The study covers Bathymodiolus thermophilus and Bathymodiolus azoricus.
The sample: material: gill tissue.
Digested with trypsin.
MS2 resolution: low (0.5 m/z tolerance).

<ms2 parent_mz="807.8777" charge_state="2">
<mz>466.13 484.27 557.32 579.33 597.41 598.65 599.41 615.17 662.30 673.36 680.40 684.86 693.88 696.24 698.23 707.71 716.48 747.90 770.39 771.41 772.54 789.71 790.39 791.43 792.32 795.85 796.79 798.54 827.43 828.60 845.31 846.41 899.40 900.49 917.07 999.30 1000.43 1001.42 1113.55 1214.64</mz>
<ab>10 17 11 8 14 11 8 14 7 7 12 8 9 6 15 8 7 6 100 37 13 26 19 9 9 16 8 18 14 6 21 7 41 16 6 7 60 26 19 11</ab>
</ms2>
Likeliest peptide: EVGDTLTEPM[Oxidation]FFGR
Probability correct: 0.99
Modified residues: oxidation on M10 | Matched intensity: 68% | Backbone bonds with an ion: 7 of 13 | Neutral mass: 1613.741 Da | Residues whose order the peaks leave open: E1-V2, G3-D4, M10-R14
Identified fragments: y5 = 673.36; y6 = 770.39; y7 = 899.40; y8 = 1000.43; y9 = 1113.55; y9++ = 557.32; y10 = 1214.64; y12++ = 693.88; b6 = 615.17; b7 = 716.48; b8 = 845.31; b5-H2O = 484.27; b6-H2O = 597.41; b7-H2O = 698.23; b8-H2O = 827.43; y6 13C = 771.41; b8-H2O 13C = 828.60; b8 13C = 846.41; y7 13C = 900.49; y8 13C = 1001.42